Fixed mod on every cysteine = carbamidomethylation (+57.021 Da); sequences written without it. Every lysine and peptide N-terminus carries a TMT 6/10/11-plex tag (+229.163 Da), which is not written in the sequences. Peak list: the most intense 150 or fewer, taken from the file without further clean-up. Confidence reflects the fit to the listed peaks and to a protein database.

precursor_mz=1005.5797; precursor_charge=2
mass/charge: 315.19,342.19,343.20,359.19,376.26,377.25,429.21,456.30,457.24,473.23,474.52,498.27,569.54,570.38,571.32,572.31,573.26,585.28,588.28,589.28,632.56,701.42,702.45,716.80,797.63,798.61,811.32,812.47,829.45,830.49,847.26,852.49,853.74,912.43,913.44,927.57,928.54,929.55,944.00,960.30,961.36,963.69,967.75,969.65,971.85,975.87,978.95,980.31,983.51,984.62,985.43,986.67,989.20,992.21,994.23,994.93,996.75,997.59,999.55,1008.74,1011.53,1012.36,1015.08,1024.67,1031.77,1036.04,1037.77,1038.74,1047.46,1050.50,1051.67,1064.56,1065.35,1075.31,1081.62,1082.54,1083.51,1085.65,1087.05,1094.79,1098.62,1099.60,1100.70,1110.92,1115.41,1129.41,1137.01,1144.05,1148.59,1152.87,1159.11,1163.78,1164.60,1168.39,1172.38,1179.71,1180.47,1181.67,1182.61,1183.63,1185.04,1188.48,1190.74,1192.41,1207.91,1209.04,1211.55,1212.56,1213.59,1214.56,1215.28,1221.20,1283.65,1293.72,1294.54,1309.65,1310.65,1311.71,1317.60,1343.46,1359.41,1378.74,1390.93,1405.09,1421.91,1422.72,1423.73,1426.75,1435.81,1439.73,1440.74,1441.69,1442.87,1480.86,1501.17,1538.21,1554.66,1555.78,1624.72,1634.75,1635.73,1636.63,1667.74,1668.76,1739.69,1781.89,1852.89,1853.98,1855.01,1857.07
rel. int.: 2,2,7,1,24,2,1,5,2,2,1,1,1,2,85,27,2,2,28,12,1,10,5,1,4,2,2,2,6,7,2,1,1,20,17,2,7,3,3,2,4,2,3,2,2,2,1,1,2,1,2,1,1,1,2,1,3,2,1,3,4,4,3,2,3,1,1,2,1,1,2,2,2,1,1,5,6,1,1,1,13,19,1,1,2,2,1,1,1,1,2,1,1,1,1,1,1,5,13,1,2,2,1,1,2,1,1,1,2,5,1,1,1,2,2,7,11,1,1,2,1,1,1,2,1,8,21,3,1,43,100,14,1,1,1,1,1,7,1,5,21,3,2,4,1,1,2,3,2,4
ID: LLDPEDVAVQLPDK (almost certain, 99%)
PTMs: only the fixed ones
Elemental formula: C85[13C]8H154N18[15N]2O28
Precursor error: -0.1 ppm
Matched intensity: 45%
Backbone bonds with an ion: 10 of 13
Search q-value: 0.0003
Source protein: Utrophin (UTRN, P46939)
Location: 227-240
Measured neutral mass: 2009.145 Da
Order not fixed by the main ion series: P4-D6, P12-D13
Annotation:
376.26: y(1) +K
588.28: y(3) +PD
701.42: y(4) +L
829.45: y(5) +Q
928.54: y(6) +V
1098.62: y(8) +VA
1439.73: y(11) +PED
343.20: b(1) +L
456.30: b(2) +L
571.32: b(3) +D
912.43: b(6) +PED
1011.53: b(7) +V
1082.54: b(8) +A
1181.67: b(9) +V
1309.65: b(10) +Q
1422.72: b(11) +L
1634.75: b(13) +PD
473.23: y(2)-H2O
570.38: y(3)-H2O
812.47: y(5)-NH3
315.19: a(1)
996.75: precursor-H2O^2
377.25: y(1)+i
572.31: b(3)+i
589.28: y(3)+i
702.45: y(4)+i
929.55: y(6)+i

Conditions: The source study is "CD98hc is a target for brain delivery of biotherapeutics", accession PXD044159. Origin (species): Homo sapiens. The study engineers an Fc-based transport vehicle binding CD98hc (SLC3A2) to carry antibodies across the blood-brain barrier, and characterises its kinetics and biodistribution in knock-in mice and cynomolgus monkeys. These runs are TMT-multiplexed proteomics of isolated brain vessels (capillaries), likely used to profile membrane transporter targets such as CD98hc at the blood-brain barrier. The runs are two TMT sets, each split into 8 high-pH fractions. Proteolytic enzyme: trypsin. Fragmentation was carried out by CID, with Orbitrap Fusion as the instrument. Fragments were measured at unit resolution, so match them within 0.5 m/z.